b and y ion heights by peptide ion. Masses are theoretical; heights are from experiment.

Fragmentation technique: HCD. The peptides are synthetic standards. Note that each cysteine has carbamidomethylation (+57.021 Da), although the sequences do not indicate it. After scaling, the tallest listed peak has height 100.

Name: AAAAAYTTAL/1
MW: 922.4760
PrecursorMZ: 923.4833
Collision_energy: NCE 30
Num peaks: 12
143.081 8 b2
203.139 8 y2
214.119 45 b3
285.156 85 b4
304.187 11 y3
356.193 100 b5
405.234 4 y4
519.256 48 b6
568.298 6 y5
620.304 14 b7
721.352 10 b8
792.389 3 b9

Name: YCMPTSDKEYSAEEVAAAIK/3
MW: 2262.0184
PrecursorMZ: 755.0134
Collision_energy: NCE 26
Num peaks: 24
147.113 5 y1
260.197 3 y2
324.101 60 b2
331.234 4 y3
402.271 4 y4
455.142 14 b3
473.308 4 y5
556.723 1 b9^2
572.377 5 y6
638.255 1 b10^2
681.771 1 b11^2
701.419 7 y7
704.870 1 y13^2
762.383 1 y14^2
805.899 4 y15^2
830.462 10 y8
856.423 4 y16^2
901.499 7 y9
904.949 100 y17^2
970.469 53 y18^2
988.531 8 y10
1050.485 6 y19^2
1151.594 2 y11
1280.637 1 y12

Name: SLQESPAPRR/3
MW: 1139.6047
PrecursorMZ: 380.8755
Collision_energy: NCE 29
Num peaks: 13
175.119 19 y1
201.123 12 b2
214.640 3 y3^2
298.685 24 y5^2
342.201 46 y6^2
406.722 36 y7^2
428.273 5 y3
470.752 100 y8^2
499.310 2 y4
527.294 8 y9^2
596.363 11 y5
683.395 7 y6
812.437 2 y7

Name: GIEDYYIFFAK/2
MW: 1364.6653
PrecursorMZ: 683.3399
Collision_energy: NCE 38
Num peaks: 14
147.113 37 y1
171.113 74 b2
218.150 64 y2
300.155 6 b3
365.218 75 y3
415.182 6 b4
512.287 100 y4
578.246 1 b5
625.371 44 y5
741.309 1 b6
788.434 32 y6
951.497 13 y7
1066.524 12 y8
1195.567 11 y9

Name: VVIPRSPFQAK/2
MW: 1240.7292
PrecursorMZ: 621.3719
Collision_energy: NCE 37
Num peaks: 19
147.113 36 y1
199.144 80 b2
218.150 24 y2
312.228 2 b3
346.208 3 y3
465.761 15 y8^2
522.303 13 y9^2
565.382 2 b5
571.838 2 y10^2
590.330 6 y5
652.414 4 b6
677.362 5 y6
833.463 2 y7
896.535 22 b8
930.516 100 y8
1024.594 20 b9
1043.600 33 y9
1095.631 7 b10
1142.668 7 y10

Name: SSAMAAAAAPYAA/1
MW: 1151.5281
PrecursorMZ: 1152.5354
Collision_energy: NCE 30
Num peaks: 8
377.149 39 b4
421.208 58 y4
448.186 46 b5
492.245 25 y5
519.223 67 b6
590.260 81 b7
661.297 100 b8
732.334 38 b9

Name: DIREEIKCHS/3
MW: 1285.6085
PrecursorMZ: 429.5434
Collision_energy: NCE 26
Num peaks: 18
106.050 18 y1
229.118 4 b2
243.109 12 y2
266.121 12 y4^2
322.156 6 b5^2
322.663 83 y5^2
387.184 6 y6^2
403.139 33 y3
514.262 15 b4
522.761 4 b8^2
529.756 26 y8^2
531.234 44 y4
586.298 5 y9^2
591.290 47 b9^2
643.305 100 b5
644.318 31 y5
756.389 14 b6
884.484 1 b7

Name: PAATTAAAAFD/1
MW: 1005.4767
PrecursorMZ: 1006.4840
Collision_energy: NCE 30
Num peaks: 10
169.097 33 b2
240.134 100 b3
281.113 8 y2
341.182 88 b4
442.230 47 b5
513.267 71 b6
584.304 84 b7
655.341 77 b8
726.378 46 b9
873.446 10 b10

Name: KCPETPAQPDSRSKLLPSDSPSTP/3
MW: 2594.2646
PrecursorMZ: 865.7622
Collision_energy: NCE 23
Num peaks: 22
116.071 13 y1
217.118 10 y2
289.133 47 b2
401.203 13 y4
488.235 10 y5
616.276 3 b5
736.391 17 y14^2
784.366 3 b7
787.347 20 y8
848.428 10 b15^2
900.431 3 y9
904.970 40 b16^2
912.424 7 b8
990.505 7 y19^2
1041.029 3 y20^2
1054.526 17 b19^2
1098.042 27 b20^2
1124.504 10 b10
1154.077 100 y22^2
1190.084 7 b22^2
1234.092 10 y23^2
1240.608 7 b23^2

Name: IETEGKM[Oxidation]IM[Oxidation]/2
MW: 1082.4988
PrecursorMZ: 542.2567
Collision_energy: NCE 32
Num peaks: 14
166.053 58 y1
243.134 100 b2
279.137 10 y2
344.182 12 b3
370.669 3 y6^2
421.193 7 y7^2
426.173 22 y3
554.268 9 y4
611.289 81 y5
740.332 28 y6
805.376 13 b7
841.379 98 y7
918.460 7 b8
970.422 24 y8

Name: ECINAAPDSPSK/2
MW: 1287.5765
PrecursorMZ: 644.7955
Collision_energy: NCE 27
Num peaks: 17
147.113 1 y1
234.145 1 y2
290.081 38 b2
331.198 14 y3
403.165 7 b3
418.230 14 y4
500.259 2 y10^2
517.208 2 b4
533.257 3 y5
580.274 3 y11^2
588.245 6 b5
630.309 100 y6
659.282 5 b6
701.346 49 y7
772.384 26 y8
886.427 47 y9
999.511 24 y10

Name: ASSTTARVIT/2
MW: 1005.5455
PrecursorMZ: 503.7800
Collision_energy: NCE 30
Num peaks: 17
120.066 91 y1
159.076 61 b2
233.150 18 y2
330.706 3 y6^2
338.175 14 b7^2
387.709 10 b8^2
444.251 9 b9^2
468.261 6 y9^2
488.319 21 y4
559.356 64 y5
660.404 100 y6
675.342 18 b7
761.452 68 y7
774.410 67 b8
848.484 93 y8
887.495 26 b9
935.516 14 y9